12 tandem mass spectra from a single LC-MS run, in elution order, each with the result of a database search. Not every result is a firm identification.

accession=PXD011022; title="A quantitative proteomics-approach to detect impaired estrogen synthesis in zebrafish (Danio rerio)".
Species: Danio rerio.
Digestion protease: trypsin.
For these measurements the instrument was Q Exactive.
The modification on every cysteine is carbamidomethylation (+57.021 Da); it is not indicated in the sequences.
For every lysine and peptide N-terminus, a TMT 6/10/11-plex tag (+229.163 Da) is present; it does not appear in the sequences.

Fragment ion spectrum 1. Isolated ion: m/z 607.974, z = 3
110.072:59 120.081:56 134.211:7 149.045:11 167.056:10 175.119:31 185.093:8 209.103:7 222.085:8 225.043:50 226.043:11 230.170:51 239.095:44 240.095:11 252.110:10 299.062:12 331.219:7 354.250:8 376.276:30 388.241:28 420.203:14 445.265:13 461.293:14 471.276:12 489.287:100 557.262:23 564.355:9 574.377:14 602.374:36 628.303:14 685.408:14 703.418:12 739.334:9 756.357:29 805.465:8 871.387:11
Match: TGTITTFDQAHNMR
Estimated confidence: secure
Chemical formula: C74[13C]4H125N22[15N]O25S; Monoisotopic mass: 1820.9042 Da; Bond coverage: 11 of 13
Peaks accounted for: 489.29 = b3; 110.07 = immonium H; 120.08 = immonium F; 230.17 = tag ion; 602.37 = b4; 175.12 = y1; 756.36 = y6; 388.24 = b2; 557.26 = y4; 628.30 = y5; 461.29 = a3; 574.38 = a4; 685.41 = b5-H2O; 420.20 = y3; 471.28 = b3-H2O; 703.42 = b5; 871.39 = y7; 252.11 = internal-HN; 739.33 = y6-NH3; 331.22 = b1; 209.10 = internal-AH

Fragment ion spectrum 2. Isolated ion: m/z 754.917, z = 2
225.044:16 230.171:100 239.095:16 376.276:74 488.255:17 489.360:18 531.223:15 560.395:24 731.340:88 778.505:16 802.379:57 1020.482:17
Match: EEQDAFAIK
Estimated confidence: secure
Chemical formula: C62[13C]8H111N13[15N]2O21; Monoisotopic mass: 1507.8288 Da; Bond coverage: 6 of 8
Peaks accounted for: 230.17 = tag ion; 731.34 = b4; 376.28 = y1; 802.38 = b5; 560.40 = y3; 489.36 = y2; 1020.48 = b7; 488.26 = b2; 778.51 = y5

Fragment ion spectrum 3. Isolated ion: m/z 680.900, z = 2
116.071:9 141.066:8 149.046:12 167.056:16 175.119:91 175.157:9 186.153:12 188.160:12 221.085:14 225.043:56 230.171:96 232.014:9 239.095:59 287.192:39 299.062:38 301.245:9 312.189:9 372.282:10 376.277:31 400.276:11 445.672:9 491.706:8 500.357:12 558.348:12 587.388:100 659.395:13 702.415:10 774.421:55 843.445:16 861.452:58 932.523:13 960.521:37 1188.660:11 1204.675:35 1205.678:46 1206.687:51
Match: GLGTTDSVLIR
Estimated confidence: secure
Chemical formula: C56[13C]4H106N15[15N]O19; Monoisotopic mass: 1359.7925 Da; Bond coverage: 8 of 10
Peaks accounted for: 587.39 = y5; 230.17 = tag ion; 175.12 = y1; 861.45 = b7; 774.42 = b6; 287.19 = b1; 960.52 = b8; 843.45 = b7-H2O; 932.52 = a8; 659.40 = b5; 500.36 = y4; 558.35 = b4; 400.28 = b2; 372.28 = a2; 702.42 = y6

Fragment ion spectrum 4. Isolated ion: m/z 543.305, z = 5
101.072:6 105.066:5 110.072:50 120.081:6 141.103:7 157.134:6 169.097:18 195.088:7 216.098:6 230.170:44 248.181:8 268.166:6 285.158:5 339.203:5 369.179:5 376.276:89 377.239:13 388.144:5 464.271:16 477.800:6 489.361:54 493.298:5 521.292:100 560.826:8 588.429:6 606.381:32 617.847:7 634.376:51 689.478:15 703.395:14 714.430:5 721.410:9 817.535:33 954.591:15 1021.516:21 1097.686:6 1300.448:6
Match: FSGISQGDLAGSPAVAAHGATVLK
Estimated confidence: secure
Chemical formula: C115[13C]8H200N30[15N]2O36; Monoisotopic mass: 2711.5012 Da; Bond coverage: 12 of 23
Peaks accounted for: 521.29 = b3; 376.28 = y1; 489.36 = y2; 634.38 = b4; 110.07 = immonium H; 230.17 = tag ion; 817.54 = y6; 606.38 = a4; 1021.52 = b8; 169.10 = internal-PA; 464.27 = b2; 954.59 = y7; 689.48 = y4; 703.40 = b5-H2O; 377.24 = b1; 721.41 = b5; 141.10 = internal-PA-CO; 195.09 = internal-HG; 216.10 = internal-SQ; 588.43 = y3; 477.80 = y7^2; 101.07 = immonium Q; 268.17 = internal-PAV; 120.08 = immonium F; 493.30 = a3; 339.20 = internal-PAVA; 388.14 = internal-SQGD

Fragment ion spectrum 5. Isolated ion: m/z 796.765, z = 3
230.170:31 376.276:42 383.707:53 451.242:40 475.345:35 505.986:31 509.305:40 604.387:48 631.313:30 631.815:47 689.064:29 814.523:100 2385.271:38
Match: AAHEAGYFNAEIAPIEVK
Estimated confidence: probable
Chemical formula: C104[13C]8H172N24[15N]2O31; Monoisotopic mass: 2387.2891 Da; Bond coverage: 7 of 17
Peaks accounted for: 814.52 = y5; 383.71 = b6^2; 604.39 = y3; 376.28 = y1; 509.31 = b3; 475.35 = y2; 230.17 = tag ion; 631.31 = b10^2

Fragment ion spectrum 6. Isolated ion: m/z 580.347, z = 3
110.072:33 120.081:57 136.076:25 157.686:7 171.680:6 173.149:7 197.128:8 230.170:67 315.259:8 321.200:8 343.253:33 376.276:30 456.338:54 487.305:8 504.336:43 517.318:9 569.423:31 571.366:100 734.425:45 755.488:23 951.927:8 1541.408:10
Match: LLDYLPGPHQK
Estimated confidence: secure
Chemical formula: C76[13C]8H133N17[15N]2O20; Monoisotopic mass: 1738.0183 Da; Bond coverage: 7 of 10
Peaks accounted for: 571.37 = b3; 230.17 = tag ion; 456.34 = b2; 734.43 = b4; 504.34 = y2; 110.07 = immonium H; 343.25 = b1; 376.28 = y1; 136.08 = immonium Y; 487.31 = y2-NH3; 321.20 = y3^2; 315.26 = a1

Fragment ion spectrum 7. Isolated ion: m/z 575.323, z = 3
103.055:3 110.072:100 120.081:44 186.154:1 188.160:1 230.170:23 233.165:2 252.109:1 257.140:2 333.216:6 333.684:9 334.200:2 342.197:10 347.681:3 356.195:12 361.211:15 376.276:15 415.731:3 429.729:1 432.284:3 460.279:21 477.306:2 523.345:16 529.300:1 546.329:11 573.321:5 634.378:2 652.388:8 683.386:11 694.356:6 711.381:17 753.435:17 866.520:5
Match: MVNHFITEFK
Estimated confidence: secure
Chemical formula: C75[13C]8H128N16[15N]2O19S; Monoisotopic mass: 1722.9533 Da; Bond coverage: 8 of 9
Peaks accounted for: 110.07 = immonium H; 120.08 = immonium F; 230.17 = tag ion; 460.28 = b2; 753.44 = y4; 711.38 = b4; 523.35 = y2; 376.28 = y1; 361.21 = b1; 356.20 = b4^2; 683.39 = a4; 546.33 = a3; 652.39 = y3; 694.36 = b4-NH3; 333.22 = a1; 866.52 = y5; 432.28 = a2; 347.68 = b4-NH3^2; 634.38 = y3-H2O; 429.73 = b5^2; 252.11 = internal-NH

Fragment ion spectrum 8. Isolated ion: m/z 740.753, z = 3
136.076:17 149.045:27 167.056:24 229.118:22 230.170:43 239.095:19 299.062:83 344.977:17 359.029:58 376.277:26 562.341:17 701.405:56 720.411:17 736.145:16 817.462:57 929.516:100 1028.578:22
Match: VTDGVLDVIVYPSAADK
Estimated confidence: probable
Chemical formula: C95[13C]8H168N20[15N]2O31; Monoisotopic mass: 2219.2455 Da; Bond coverage: 7 of 16
Peaks accounted for: 929.52 = b7; 817.46 = y6; 701.41 = b5; 230.17 = tag ion; 376.28 = y1; 229.12 = internal-LD; 1028.58 = b8; 720.41 = y5; 562.34 = y3; 136.08 = immonium Y

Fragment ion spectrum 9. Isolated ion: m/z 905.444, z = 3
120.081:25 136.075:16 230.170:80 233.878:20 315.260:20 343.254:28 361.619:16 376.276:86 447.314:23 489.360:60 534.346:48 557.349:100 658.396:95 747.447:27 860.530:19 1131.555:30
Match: IVDTPCSEMNTDDFLEEIK
Estimated confidence: probable
Chemical formula: C111[13C]8H190N24[15N]2O41S2; Monoisotopic mass: 2713.3232 Da; Bond coverage: 8 of 18
Peaks accounted for: 557.35 = b3; 658.40 = b4; 376.28 = y1; 230.17 = tag ion; 489.36 = y2; 1131.56 = b8; 343.25 = b1; 747.45 = y4; 120.08 = immonium F; 315.26 = a1; 860.53 = y5

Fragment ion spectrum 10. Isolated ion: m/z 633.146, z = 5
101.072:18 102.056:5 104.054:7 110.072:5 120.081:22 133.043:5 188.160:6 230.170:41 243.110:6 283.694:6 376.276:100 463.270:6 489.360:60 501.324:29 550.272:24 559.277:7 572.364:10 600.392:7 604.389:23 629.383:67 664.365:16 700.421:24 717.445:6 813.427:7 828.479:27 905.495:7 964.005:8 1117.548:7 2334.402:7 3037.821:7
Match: ISAAGAQPMLGHLHTETIEIMNQIK
Estimated confidence: probable
Chemical formula: C133[13C]8H235N35[15N]2O40S2; Monoisotopic mass: 3160.7143 Da; Bond coverage: 7 of 24
Peaks accounted for: 376.28 = y1; 629.38 = b5; 489.36 = y2; 230.17 = tag ion; 501.32 = b3; 828.48 = b7; 700.42 = b6; 101.07 = immonium Q; 572.36 = b4; 964.01 = b17-H2O^2; 600.39 = y3-NH3; 104.05 = immonium M; 243.11 = internal-NQ; 110.07 = immonium H; 102.06 = immonium E

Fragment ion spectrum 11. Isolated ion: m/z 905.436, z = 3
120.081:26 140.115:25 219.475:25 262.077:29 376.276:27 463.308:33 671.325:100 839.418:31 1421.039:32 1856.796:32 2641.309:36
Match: YYDPATCGFDFTGALDDISK
Estimated confidence: uncertain
Peaks accounted for: 671.33 = b3; 463.31 = y2; 839.42 = b5; 376.28 = y1; 120.08 = immonium F

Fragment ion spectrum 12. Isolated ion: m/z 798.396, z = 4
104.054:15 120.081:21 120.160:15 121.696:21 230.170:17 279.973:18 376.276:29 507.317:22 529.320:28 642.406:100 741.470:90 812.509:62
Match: AVEIVAQEMVTDLSTTFEENSCMK
Estimated confidence: probable
Chemical formula: C130[13C]8H226N30[15N]2O47S3; Monoisotopic mass: 3189.5649 Da; Bond coverage: 6 of 23
Peaks accounted for: 642.41 = b4; 741.47 = b5; 812.51 = b6; 376.28 = y1; 529.32 = b3; 507.32 = y2; 120.08 = immonium F; 230.17 = tag ion; 104.05 = immonium M